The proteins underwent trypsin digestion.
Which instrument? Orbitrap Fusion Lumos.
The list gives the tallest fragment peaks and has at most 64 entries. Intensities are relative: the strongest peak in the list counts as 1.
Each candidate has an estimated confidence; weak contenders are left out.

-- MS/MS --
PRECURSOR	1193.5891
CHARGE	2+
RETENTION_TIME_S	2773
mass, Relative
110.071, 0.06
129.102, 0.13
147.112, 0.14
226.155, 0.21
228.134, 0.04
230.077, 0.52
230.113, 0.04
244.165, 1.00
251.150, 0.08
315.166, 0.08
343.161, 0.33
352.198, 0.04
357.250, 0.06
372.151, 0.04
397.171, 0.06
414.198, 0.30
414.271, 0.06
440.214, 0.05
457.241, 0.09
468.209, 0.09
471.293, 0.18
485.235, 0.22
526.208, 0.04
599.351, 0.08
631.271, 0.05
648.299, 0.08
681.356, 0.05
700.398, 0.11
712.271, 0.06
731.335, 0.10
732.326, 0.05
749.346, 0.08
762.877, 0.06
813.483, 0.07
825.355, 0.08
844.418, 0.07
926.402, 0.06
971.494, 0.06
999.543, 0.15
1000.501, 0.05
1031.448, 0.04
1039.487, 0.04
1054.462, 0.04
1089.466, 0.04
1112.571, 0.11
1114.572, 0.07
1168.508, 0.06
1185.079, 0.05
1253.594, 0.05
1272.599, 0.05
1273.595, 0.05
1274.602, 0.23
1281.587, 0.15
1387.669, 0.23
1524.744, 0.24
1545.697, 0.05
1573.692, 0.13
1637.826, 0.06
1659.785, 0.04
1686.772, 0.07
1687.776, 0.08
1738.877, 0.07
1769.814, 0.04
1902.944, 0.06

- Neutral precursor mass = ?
  2385.164 Da, the result of (m/z minus 1.00728) times 2.

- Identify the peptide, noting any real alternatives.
    DNIAAYTLHLC[+57.0215]DGELTQGGLPK: 99%

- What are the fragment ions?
  y2: 244.165
b2: 230.077
b3: 343.161
b4: 414.198
y14: 1524.744
y12: 1274.602
b5: 485.235
y2-H2O: 226.155
y5: 471.293
y10: 999.543
y1: 147.112
b14: 1573.692
y1-H2O: 129.102
b10: 1112.571
y7: 700.398
b7-H2O: 731.335
b5-NH3: 468.209
a5: 457.241
a3: 315.166
b15 isotope: 1687.776
y6: 599.351
b6: 648.299
internal-LH: 251.150
b7: 749.346
y11: 1114.572
y16: 1738.877
b8-H2O: 844.418
b15: 1686.772
y8: 813.483
y14++: 762.877
y4: 414.271
y3: 357.250
b4-NH3: 397.171
y15: 1637.826
imm(H): 110.071
b7-NH3: 732.326
a14: 1545.697
b11 isotope: 1273.595
parent-NH3++: 1185.079
b11: 1272.599
b6-NH3: 631.271
internal-HLC[+57.0215]D: 526.208
internal-NI: 228.134
internal-TLH: 352.198
internal-TQ: 230.113
b16-H2O: 1769.814